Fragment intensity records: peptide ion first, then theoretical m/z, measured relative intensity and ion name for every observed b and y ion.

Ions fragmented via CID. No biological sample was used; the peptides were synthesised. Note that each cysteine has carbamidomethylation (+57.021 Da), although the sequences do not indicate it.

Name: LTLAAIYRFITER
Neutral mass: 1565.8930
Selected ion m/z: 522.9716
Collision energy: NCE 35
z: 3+
M/Z, intensity, ion
215.139, 9, b2
399.260, 3, b4
405.209, 2, y3
411.235, 1, y6^2
451.777, 12, b8^2
470.297, 2, b5
492.767, 7, y7^2
518.293, 2, y4
549.309, 9, y8^2
581.853, 2, b10^2
583.381, 1, b6
584.827, 12, y9^2
620.346, 29, y10^2
665.362, 4, y5
676.888, 100, y11^2
727.412, 14, y12^2

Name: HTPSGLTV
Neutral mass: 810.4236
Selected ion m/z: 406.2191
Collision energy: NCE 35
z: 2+
M/Z, intensity, ion
118.086, 8, y1
219.134, 40, y2
239.114, 9, b2
332.218, 1, y3
347.680, 33, b7^2
389.239, 3, y4
480.220, 1, b5
573.324, 10, y6
593.304, 56, b6
694.352, 100, b7

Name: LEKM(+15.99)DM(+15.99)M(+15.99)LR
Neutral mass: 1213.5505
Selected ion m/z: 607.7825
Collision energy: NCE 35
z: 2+
M/Z, intensity, ion
175.119, 3, y1
243.134, 5, b2
288.203, 3, y2
371.229, 9, b3
390.667, 7, b6^2
422.672, 16, y6^2
435.238, 3, y3
464.185, 3, b7^2
486.719, 100, y7^2
518.264, 22, b4
520.727, 7, b8^2
551.240, 26, y8^2
582.274, 34, y4
633.291, 29, b5
697.301, 19, y5
780.327, 31, b6
844.336, 33, y6
927.362, 3, b7
972.431, 9, y7
1040.446, 9, b8

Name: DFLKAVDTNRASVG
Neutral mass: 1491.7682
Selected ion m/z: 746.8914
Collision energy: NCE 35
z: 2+
M/Z, intensity, ion
263.103, 13, b2
333.177, 1, y4
376.187, 11, b3
395.211, 1, b7^2
410.201, 1, y8^2
445.735, 2, b8^2
489.278, 4, y5
495.254, 6, y10^2
504.282, 7, b4
559.302, 48, y11^2
575.319, 28, b5
580.807, 5, b10^2
603.321, 12, y6
615.844, 22, y12^2
616.325, 21, b11^2
659.841, 15, b12^2
674.387, 28, b6
689.378, 28, y13^2
704.369, 69, y7
709.375, 62, b13^2
789.414, 37, b7
819.396, 46, y8
890.462, 2, b8
918.464, 59, y9
989.501, 100, y10
1004.505, 2, b9
1117.596, 14, y11
1160.606, 2, b10
1230.680, 2, y12
1231.643, 2, b11

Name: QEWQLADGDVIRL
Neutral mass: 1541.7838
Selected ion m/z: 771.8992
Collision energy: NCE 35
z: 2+
M/Z, intensity, ion
258.108, 2, b2
288.203, 9, y2
401.287, 7, y3
429.738, 1, y8^2
444.188, 5, b3
500.355, 8, y4
550.309, 2, y10^2
572.246, 3, b4
615.382, 4, y5
643.349, 9, y11^2
672.404, 20, y6
685.330, 5, b5
706.352, 100, b12^2
756.367, 6, b6
787.431, 23, y7
858.468, 31, y8
871.394, 5, b7
971.552, 19, y9
1043.443, 3, b9
1099.611, 6, y10
1142.511, 3, b10
1255.595, 5, b11
1285.690, 8, y11

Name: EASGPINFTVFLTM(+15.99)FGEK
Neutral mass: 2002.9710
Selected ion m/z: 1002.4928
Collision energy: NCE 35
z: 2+
M/Z, intensity, ion
333.177, 4, y3
480.245, 24, y4
627.281, 15, y5
728.328, 57, y6
781.900, 7, y13^2
816.389, 9, b8
830.426, 22, y14^2
841.412, 39, y7
858.937, 28, y15^2
902.453, 30, y16^2
917.436, 4, b9
988.481, 100, y8
1087.549, 31, y9
1163.573, 9, b11
1188.597, 70, y10
1276.657, 11, b12
1335.665, 26, y11
1377.705, 6, b13
1449.708, 52, y12
1728.830, 7, b16
1857.873, 6, b17